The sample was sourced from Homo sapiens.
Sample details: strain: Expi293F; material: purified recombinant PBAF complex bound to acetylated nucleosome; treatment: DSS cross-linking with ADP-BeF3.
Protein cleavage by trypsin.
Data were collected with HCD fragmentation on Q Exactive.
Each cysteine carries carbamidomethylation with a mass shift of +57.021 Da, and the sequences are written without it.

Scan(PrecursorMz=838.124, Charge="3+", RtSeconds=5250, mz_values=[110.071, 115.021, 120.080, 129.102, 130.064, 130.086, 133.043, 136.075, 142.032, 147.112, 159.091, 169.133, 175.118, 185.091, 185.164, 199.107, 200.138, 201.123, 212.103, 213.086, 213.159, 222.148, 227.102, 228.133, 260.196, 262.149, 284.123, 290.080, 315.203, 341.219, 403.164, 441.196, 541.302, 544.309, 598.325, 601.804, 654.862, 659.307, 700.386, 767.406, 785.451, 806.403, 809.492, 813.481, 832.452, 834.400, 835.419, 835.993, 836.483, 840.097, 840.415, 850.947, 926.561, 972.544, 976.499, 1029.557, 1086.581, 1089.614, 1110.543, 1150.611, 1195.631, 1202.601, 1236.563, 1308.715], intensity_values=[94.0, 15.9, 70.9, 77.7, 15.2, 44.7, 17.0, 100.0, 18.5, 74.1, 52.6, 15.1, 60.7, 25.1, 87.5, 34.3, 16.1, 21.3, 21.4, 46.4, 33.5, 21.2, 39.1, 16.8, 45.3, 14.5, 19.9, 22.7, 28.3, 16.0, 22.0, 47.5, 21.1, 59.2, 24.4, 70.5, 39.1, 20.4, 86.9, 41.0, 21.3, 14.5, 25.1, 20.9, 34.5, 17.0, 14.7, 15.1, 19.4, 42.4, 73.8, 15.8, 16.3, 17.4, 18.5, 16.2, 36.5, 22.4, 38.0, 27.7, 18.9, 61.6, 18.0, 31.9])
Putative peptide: LVQNNCLTRPNIYLIPDIDLK [high, 99%]
Mods: only the fixed ones | Calculated monoisotopic mass: 2511.3519 Da | Explained intensity: 40% | Bond coverage: 12 of 20 | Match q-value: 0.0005 | From protein: SWI/SNF complex subunit SMARCC1 (SMARCC1, Q92922) | Protein positions: 159-179 | Organism: Homo sapiens | Stretches of unproven order: L1-V2, C6-L7, R9-I12, P16-D19
Labelled peaks: {"y1": 147.112, "y2": 260.196, "y6": 700.386, "y7": 813.481, "y8": 926.561, "y9": 1089.614, "y13++": 785.451, "y14++": 835.993, "y16++": 972.544, "y17++": 1029.557, "y18++": 1086.581, "y19++": 1150.611, "y19+++": 767.406, "b2": 213.159, "b3": 341.219, "y1-H2O": 129.102, "y1-NH3": 130.086, "a2": 185.164, "precursor-NH3+++": 832.452, "PDID internal": 441.196, "C(cam) immonium": 133.043, "Y immonium": 136.075}